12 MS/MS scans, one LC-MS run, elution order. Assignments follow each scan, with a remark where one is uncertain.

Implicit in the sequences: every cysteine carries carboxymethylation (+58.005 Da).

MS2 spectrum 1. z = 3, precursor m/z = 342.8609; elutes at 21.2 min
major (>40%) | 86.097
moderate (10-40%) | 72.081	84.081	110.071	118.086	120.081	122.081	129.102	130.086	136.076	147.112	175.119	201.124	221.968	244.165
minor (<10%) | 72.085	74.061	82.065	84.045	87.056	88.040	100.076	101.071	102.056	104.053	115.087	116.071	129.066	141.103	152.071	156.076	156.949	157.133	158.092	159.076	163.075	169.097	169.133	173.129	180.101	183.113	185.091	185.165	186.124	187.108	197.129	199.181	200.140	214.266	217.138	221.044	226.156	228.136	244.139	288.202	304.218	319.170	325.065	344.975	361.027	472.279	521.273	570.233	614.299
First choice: SARPKQDPK
Probability correct: 45%
Other candidates: none close
Labelled peaks: {"y1 2+": 74.061, "Imm-Q-NH3": 84.045, "Imm-K-NH3": 84.081, "Imm-D": 88.040, "Imm-Q": 101.071, "y1-H2O": 129.102, "y1-NH3": 130.086, "y1": 147.112, "b3 2+": 158.092, "b2": 159.076, "y3 2+": 180.101, "y2-H2O": 226.156, "y2": 244.165}

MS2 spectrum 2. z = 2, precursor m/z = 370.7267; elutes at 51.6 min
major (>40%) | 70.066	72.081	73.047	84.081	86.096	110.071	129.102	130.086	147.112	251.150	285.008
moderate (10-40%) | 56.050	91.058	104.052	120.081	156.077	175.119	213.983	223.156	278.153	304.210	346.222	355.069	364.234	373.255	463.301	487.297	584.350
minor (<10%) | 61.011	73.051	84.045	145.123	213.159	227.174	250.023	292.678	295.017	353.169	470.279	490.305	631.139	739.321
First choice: not identified

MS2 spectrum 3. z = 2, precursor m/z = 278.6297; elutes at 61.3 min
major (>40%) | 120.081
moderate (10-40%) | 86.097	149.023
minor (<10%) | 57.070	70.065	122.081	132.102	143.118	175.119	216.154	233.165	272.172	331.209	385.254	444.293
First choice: unidentified

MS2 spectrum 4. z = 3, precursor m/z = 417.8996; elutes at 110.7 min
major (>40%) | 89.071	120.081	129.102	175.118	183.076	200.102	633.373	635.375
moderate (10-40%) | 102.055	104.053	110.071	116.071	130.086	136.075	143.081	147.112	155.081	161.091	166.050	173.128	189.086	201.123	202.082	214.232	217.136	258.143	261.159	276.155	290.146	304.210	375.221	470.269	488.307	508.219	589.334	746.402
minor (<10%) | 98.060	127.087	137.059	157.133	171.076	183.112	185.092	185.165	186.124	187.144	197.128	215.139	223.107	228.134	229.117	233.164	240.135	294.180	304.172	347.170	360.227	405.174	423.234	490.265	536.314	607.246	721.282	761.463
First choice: unassigned

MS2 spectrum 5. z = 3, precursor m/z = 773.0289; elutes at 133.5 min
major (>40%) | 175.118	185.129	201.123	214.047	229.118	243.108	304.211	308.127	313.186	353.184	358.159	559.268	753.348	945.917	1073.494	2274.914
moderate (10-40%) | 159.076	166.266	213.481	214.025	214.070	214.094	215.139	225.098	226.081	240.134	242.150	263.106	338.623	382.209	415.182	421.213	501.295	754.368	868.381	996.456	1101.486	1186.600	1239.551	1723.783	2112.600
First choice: AIQNPPEGAAEDQKDGAAYTDR
Probability correct: 90%
Other candidates: none close
Labelled peaks: {"y1": 175.118, "b2": 185.129, "b3": 313.186, "y7": 753.348, "y8": 868.381, "y18 2+": 945.917, "y9": 996.456, "y11": 1239.551}

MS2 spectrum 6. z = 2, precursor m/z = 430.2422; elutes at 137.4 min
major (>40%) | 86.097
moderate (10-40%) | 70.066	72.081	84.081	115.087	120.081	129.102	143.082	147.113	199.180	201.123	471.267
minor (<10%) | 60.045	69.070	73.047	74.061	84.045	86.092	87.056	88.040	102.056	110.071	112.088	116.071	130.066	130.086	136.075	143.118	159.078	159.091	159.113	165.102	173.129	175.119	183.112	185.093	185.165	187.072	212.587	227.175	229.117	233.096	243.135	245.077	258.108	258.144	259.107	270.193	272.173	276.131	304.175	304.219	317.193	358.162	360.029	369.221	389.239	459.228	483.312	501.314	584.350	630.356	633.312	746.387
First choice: no reliable match

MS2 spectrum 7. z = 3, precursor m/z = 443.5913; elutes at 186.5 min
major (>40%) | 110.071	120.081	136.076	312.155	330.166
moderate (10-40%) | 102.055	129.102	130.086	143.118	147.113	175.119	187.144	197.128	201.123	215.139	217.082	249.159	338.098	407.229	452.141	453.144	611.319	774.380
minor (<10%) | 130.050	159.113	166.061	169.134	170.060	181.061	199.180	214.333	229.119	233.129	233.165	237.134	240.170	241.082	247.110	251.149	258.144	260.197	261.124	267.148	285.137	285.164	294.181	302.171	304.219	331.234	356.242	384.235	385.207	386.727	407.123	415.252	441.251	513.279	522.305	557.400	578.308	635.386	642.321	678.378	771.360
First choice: no peptide assigned

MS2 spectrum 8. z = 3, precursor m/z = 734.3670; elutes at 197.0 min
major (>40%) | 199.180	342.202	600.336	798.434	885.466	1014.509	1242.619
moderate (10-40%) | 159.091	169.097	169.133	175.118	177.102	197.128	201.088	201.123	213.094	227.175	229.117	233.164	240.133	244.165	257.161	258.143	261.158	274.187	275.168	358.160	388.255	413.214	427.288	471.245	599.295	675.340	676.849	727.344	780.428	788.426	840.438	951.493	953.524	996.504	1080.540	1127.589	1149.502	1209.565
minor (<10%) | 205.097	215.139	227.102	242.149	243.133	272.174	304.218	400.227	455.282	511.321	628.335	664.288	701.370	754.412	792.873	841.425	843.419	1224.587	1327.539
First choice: unassigned
Some peaks fit a peptide that may have been co-isolated: LIDLESPTPDLQK, 2+, precursor 734.90. Ions: b2 227.175, b3 342.202, y3 388.255, y5 600.336, y7 798.434, y8 885.466, y9 1014.509, y10 1127.589, y11 1242.619

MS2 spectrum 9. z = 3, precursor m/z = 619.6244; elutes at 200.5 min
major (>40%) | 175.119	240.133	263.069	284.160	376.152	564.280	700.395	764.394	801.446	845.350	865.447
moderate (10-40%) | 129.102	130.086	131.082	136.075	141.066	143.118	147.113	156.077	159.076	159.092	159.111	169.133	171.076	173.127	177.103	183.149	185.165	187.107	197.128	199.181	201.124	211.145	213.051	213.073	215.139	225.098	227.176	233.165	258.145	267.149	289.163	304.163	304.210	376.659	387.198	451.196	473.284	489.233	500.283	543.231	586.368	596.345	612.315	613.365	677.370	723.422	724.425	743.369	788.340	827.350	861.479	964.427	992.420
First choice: no confident match

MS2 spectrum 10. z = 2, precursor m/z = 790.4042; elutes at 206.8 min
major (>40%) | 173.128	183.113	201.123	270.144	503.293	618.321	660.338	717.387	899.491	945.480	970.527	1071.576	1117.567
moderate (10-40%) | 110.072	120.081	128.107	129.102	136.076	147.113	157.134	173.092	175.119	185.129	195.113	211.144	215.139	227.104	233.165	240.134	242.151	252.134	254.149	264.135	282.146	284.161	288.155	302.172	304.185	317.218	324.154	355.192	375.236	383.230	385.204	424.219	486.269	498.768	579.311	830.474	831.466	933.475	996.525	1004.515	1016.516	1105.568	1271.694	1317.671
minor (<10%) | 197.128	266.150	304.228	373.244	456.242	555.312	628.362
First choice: no peptide assigned

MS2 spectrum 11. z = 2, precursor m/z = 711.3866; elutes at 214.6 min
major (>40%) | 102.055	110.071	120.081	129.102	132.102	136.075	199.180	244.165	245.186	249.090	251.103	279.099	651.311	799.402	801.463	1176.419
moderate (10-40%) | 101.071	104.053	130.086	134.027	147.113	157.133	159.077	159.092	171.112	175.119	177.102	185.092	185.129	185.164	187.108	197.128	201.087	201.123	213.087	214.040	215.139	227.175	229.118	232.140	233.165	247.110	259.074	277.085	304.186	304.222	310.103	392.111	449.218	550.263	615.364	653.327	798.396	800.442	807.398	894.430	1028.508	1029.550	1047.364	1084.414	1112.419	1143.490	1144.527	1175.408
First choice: LLANYFEVDIPK
Probability correct: 25%
Other candidates: none close
Labelled peaks: {"Imm-E": 102.055, "Imm-F": 120.081, "y1-H2O": 129.102, "y1-NH3": 130.086, "Imm-Y": 136.075, "y1": 147.113, "a2": 199.180, "b2": 227.175, "y2": 244.165}

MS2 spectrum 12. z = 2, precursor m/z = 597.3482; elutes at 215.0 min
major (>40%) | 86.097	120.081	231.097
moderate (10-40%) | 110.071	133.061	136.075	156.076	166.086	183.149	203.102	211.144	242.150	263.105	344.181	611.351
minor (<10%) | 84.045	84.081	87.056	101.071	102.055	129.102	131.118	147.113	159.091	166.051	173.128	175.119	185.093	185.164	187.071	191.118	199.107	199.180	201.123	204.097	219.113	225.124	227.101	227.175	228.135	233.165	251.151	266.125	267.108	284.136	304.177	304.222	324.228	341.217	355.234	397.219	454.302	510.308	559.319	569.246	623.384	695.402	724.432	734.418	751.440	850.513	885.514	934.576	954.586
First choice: unassigned

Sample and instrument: Organisms in this study: Callithrix jacchus and Mus musculus. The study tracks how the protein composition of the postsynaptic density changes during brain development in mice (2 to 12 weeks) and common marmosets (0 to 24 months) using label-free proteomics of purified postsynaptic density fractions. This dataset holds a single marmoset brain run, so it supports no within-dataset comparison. Postsynaptic density purified by differential and sucrose gradient centrifugation; reduction, carboxymethylation, desalting, trypsin digestion; nano-LC C18 250 min gradient on Q Exactive HF-X, positive mode, top-10 data-dependent acquisition, label-free quantification. Sample conditions: health: normal; time: adult; extract: postsynaptic density fraction. enzyme=trypsin. Measured on Q Exactive HF-X (HCD).